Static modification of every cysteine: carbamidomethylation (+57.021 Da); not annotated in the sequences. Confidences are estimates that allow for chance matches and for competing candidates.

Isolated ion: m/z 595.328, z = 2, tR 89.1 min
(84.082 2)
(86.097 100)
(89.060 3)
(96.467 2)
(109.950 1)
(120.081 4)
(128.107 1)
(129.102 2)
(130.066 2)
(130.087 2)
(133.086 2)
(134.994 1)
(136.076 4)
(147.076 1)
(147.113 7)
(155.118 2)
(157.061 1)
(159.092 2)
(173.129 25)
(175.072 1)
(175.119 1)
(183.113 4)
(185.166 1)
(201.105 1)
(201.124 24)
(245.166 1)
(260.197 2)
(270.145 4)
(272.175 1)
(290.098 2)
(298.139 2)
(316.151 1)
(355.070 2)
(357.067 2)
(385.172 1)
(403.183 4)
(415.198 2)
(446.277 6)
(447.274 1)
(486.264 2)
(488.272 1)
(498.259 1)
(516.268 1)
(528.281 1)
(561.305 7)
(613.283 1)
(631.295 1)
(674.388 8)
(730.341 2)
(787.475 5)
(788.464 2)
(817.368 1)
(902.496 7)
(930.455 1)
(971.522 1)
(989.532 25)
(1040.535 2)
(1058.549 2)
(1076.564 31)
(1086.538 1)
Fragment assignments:
ion	m/z
y1 +K	147.113
y2 +I	260.197
y3 +W	446.277
y4 +D	561.305
y5 +L	674.388
y6 +L	787.475
y7 +D	902.496
y8 +S	989.532
y9 +S	1076.564
b2 +IS	201.124
b4 +SD	403.183
b5 +L	516.268
b8 +LDW	930.455
y1-H2O	129.102
y1-NH3	130.087
y8-H2O	971.522
y8-H2O^2	486.264
y9-H2O	1058.549
b2-H2O	183.113
b3-H2O	270.145
b4-H2O	385.172
b5-H2O	498.259
a2	173.129
a5	488.272
internal SS-CO	147.076
internal SS-H2O	157.061
internal SS	175.072
internal SSD	290.098
internal SDL-H2O	298.139
internal SDL	316.151
internal LDW	415.198
internal LLDW	528.281
Imm-K-NH3	84.082
Imm-L/I	86.097
Imm-W	159.092
Call: ISSDLLDWIK (prob. 99%)
Bonds covered: 9 of 9 | Source protein: Spectrin beta chain (WBGene00096016, A0A2A6C9F7) | Taxon: Pristionchus pacificus | Stretches of unproven order: none

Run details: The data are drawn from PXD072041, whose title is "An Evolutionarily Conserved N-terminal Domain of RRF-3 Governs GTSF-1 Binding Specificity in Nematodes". The study covers Caenorhabditis briggsae and Pristionchus pacificus. Recorded for this sample: material: whole animals (gravid adults); genotype: wild type; treatment: IgG control (rabbit IgG); time: adult; extract: immunoprecipitation. Proteins were subjected to digestion with trypsin. Acquisition: HCD on Q Exactive Plus.